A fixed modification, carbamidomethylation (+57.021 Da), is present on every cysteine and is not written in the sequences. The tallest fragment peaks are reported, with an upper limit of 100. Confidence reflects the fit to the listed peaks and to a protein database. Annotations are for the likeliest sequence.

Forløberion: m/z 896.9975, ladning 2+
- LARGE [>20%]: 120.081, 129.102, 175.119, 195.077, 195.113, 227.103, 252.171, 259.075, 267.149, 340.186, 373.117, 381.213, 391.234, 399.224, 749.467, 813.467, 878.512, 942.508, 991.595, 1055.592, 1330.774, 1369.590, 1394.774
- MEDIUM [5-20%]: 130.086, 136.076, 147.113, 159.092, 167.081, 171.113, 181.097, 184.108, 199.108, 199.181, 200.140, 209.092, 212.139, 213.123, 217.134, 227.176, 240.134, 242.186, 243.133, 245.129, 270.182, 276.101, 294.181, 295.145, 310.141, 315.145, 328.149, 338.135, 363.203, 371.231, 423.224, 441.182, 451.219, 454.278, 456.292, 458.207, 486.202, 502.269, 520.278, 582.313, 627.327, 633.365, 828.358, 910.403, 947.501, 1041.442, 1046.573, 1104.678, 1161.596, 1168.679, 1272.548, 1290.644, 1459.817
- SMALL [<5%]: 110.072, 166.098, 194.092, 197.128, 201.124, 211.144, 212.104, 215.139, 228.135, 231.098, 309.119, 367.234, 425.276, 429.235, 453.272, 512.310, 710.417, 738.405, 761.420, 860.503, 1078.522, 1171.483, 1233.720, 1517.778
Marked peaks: 175.12: y1, 242.19: a2, 252.17: b2-H2O, 270.18: b2, 340.19: int(PEL), 371.23: a3, 381.21: b3-H2O, 399.22: b3, 453.27: int(PELL), 456.29: y4, 582.31: int(PELLE), 738.41: b6, 749.47: y7-CH4SO, 813.47: y7, 878.51: y8-CH4SO, 942.51: y8, 991.60: y9-CH4SO, 1055.59: y9, 1104.68: y10-CH4SO, 1168.68: y10, 1233.72: y11-CH4SO, 1330.77: y12-CH4SO, 1394.77: y12, 1459.82: y13-CH4SO
Sequence: (+27.99)-LKEPELLEPLM(+15.99)PAIR
Probability: 85%
Precursor error: -0.0 ppm; Bond coverage: 8 of 14; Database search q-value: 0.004; Precursor neutral mass: 1791.980 Da; Stretches of unproven order: L1-K2, P4-E5, P9-M11, P12-I14

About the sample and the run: Species listed for the study: Spodoptera frugiperda and Trichoplusia ni. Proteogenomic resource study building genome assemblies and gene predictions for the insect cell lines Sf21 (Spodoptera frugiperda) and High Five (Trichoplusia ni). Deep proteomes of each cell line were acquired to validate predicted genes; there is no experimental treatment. Proteins were cut into peptides with trypsin. These are deconvoluted peaks, so an ion of higher charge, the precursor included, can appear at its 1+ m/z.